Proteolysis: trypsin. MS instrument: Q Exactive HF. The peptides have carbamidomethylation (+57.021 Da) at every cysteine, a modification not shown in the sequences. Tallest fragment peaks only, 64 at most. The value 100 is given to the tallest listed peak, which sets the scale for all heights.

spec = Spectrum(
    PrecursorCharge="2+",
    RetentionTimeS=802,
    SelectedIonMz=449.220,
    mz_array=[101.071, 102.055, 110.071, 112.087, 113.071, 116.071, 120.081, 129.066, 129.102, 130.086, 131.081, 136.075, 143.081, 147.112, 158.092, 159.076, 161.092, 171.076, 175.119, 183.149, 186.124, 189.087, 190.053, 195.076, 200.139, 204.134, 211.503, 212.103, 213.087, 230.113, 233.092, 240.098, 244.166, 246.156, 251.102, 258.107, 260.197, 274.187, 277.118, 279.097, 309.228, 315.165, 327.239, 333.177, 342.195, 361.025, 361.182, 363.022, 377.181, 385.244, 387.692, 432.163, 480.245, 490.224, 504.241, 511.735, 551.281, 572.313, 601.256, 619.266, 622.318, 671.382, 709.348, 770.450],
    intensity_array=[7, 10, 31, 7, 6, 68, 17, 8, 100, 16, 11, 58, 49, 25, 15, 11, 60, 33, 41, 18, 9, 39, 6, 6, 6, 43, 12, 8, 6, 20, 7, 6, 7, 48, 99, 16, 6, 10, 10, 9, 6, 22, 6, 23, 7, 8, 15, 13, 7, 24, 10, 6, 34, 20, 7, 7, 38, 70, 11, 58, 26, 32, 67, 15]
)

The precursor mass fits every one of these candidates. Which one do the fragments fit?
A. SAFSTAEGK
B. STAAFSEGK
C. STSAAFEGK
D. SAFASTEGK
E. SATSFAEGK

C; STSAAFEGK. Count of matched b and y ions: 4 for A, 5 for B, 8 for C, 5 for D and 5 for E.

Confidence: confident
Assignments: 102.06 [E immonium], 120.08 [F immonium], 129.10 [y1-H2O], 130.09 [y1-NH3], 147.11 [y1], 161.09 [a2], 171.08 [b2-H2O], 186.12 [y2-H2O], 189.09 [b2], 204.13 [y2], 212.10 [int. SAA-H2O], 230.11 [int. SAA], 258.11 [b3-H2O], 315.17 [y3-H2O], 333.18 [y3], 377.18 [int. SAAF], 480.25 [y4], 551.28 [y5], 622.32 [y6], 709.35 [y7]
Apparently also in the isolation window: KVVPSVNR, 2+, precursor 449.78. Ions: 175.12 [y1], 327.24 [b3], 572.31 [y5], 671.38 [y6], 770.45 [y7]